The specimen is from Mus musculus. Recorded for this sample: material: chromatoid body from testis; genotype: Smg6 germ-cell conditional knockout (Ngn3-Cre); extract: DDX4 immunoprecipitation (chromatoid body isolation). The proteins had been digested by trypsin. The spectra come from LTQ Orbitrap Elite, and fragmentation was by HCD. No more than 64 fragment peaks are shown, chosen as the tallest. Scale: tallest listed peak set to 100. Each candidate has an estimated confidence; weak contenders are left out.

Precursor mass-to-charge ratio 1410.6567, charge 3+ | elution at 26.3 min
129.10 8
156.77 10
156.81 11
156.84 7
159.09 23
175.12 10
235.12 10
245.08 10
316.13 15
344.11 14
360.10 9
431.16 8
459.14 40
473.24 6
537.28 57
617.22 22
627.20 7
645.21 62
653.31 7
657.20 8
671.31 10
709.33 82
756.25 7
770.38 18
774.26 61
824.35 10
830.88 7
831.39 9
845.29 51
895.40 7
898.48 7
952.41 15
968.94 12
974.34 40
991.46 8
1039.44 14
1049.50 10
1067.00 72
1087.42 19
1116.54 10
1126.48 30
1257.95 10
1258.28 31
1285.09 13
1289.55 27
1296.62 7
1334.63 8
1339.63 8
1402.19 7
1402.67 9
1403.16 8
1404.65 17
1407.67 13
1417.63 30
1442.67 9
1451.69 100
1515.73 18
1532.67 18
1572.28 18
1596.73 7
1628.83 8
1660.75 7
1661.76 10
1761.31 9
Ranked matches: no reliable match
Observed mass: 4228.948 Da